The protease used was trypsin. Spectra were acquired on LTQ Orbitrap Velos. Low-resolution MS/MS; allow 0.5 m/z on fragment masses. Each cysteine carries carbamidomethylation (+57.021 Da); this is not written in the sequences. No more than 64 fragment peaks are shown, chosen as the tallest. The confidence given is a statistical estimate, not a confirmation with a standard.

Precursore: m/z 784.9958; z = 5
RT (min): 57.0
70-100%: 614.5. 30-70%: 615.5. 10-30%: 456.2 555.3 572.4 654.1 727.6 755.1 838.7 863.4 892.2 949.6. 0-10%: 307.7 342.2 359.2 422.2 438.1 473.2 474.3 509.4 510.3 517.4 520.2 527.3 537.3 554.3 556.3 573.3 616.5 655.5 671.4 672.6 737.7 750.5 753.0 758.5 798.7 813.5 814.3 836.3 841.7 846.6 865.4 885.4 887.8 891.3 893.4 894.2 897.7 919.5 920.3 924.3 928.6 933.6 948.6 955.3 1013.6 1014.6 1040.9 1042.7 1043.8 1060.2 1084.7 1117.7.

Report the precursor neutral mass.
Applying (m/z − 1.00728) × 5 yields 3919.943 Da.

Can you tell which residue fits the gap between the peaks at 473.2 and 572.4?
The gap comes to 99.2. The residue that fits is valine (V), residue mass 99.1.

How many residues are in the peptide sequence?
Number of residues: 33.

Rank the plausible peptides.
DNENVVNEYSSHLEKHQLYIHETVNSNIPTKLR 99%

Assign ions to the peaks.
y5 614.5
y5 M+1 615.5
b5-NH3 555.3
b5 572.4
y16^2+ 949.6
y6 727.6
y13^2+ 755.1
b4-NH3 456.2
y9 1042.7
y8 928.6
b3 359.2
y7 841.7
y4 517.4
b5-NH3 M+1 556.3
y9 M+1 1043.8
b16^2+ 948.6
y5^2+ 307.7
b4 473.2
b6 671.4
b5 M+1 573.3
b3-NH3 342.2
b5-H2O 554.3

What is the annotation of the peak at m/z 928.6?
m/z 928.6 corresponds to y8, i.e. the last 8 residues (SNIPTKLR), charge 1+.

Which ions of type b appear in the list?
b3, b4, b5, b6 and b16.

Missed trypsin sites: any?
2, namely after K15 and K31.